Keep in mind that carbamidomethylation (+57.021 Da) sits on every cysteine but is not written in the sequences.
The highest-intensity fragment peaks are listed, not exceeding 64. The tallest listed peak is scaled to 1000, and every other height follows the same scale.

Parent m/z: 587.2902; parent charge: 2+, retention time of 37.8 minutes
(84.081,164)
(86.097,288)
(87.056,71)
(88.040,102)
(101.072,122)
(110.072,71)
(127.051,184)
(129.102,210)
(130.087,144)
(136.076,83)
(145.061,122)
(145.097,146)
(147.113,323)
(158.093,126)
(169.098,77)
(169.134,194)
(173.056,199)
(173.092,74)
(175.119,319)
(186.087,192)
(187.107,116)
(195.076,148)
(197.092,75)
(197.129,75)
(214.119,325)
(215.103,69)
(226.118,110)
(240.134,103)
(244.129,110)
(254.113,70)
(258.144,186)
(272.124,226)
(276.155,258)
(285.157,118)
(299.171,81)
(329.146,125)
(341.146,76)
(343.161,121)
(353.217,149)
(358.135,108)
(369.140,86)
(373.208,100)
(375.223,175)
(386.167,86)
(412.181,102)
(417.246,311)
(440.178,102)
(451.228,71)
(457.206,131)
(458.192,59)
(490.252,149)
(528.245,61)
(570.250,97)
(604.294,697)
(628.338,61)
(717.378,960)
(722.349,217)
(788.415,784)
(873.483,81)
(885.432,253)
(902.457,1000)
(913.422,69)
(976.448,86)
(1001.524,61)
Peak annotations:
* 84.081 = immonium K-NH3
* 86.097 = immonium L/I
* 87.056 = immonium N
* 88.040 = immonium D
* 129.102 = y1-H2O
* 130.087 = y1-NH3
* 145.061 = a2
* 147.113 = y1
* 158.093 = int. NA-CO
* 173.056 = b2
* 186.087 = int. NA
* 187.107 = int. DV-CO
* 214.119 = int. VN
* 215.103 = int. DV
* 244.129 = a3
* 254.113 = b3-H2O
* 258.144 = y2-H2O
* 272.124 = b3
* 276.155 = y2
* 285.157 = int. VNA
* 299.171 = int. NAL
* 329.146 = int. DVN
* 343.161 = int. LND
* 369.140 = b4-NH3
* 375.223 = y3
* 386.167 = b4
* 440.178 = b5-NH3
* 457.206 = b5
* 458.192 = int. NDVE
* 490.252 = y4
* 604.294 = y5
* 717.378 = y6
* 788.415 = y7
* 885.432 = y8-NH3
* 902.457 = y8
* 1001.524 = y9
Top candidate: GDVNALNDVEK, probability 0.99
Molecular formula: C48H80N14O20; Backbone bonds with an ion: 9 of 10; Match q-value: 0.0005; Stretches of unproven order: G1-D2

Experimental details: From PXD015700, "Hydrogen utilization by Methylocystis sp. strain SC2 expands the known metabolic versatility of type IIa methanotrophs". The sample comes from Methylocystis hydrogenophila. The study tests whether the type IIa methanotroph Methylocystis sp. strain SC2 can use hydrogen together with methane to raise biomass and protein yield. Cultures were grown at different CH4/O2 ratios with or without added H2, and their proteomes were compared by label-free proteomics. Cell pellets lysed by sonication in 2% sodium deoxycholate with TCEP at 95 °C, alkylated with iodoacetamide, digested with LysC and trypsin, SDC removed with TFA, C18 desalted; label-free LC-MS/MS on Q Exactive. Experimental condition: strain: SC2; material: cells. Digest: trypsin. Instrument of acquisition: Q Exactive.